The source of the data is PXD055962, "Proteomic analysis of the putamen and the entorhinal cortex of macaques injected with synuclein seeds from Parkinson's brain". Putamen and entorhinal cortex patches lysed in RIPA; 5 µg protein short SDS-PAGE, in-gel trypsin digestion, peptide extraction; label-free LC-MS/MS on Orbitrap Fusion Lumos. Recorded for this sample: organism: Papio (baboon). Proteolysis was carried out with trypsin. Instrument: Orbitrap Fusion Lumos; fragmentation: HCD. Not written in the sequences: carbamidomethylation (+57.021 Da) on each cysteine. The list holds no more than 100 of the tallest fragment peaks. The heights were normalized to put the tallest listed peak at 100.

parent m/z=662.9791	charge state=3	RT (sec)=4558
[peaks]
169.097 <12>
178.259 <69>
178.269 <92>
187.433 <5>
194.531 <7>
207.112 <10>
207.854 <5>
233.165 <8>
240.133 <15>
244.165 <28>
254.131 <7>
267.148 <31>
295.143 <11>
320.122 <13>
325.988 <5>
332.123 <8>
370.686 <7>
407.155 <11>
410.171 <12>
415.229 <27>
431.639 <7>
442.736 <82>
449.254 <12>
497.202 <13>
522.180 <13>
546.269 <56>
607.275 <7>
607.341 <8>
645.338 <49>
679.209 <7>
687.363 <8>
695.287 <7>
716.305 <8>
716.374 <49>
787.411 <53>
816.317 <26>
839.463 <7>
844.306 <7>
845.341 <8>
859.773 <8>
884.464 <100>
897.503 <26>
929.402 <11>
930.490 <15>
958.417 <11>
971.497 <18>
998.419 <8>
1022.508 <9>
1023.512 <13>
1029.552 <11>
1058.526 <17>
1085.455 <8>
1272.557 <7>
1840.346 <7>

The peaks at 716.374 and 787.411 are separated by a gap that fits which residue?
The gap comes to 71.037. The residue that fits is alanine (A), residue mass 71.037.

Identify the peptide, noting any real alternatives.
1. FFDSFGDLSSPAAVMGNPK: 0.99

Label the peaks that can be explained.
169.097 [internal PA] | 240.133 [internal PAA] | 244.165 [y2+] | 267.148 [a2+] | 295.143 [b2+] | 320.122 [internal FGD] | 407.155 [internal DSFG] | 410.171 [b3+] | 415.229 [y4+] | 442.736 [y9++] | 497.202 [b4+] | 546.269 [y5+] | 645.338 [y6+] | 716.374 [y7+] | 787.411 [y8+] | 816.317 [b7+] | 884.464 [y9+] | 929.402 [b8+] | 971.497 [y10+] | 998.419 [b9-H2O+] | 1058.526 [y11+] | 1085.455 [b10-H2O+]

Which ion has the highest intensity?
What appears at m/z 884.464 is y9+, namely the last 9 residues (PAAVMGNPK), charge 1+.

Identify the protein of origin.
Hemoglobin subunit beta (HBB, Q9TSP1, Papio anubis), residues 42 to 60 (shared; other genes: 1).

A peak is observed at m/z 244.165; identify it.
Identity of m/z 244.165: y2+ - the last 2 residues (PK), charge 1+.

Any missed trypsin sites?
There are none.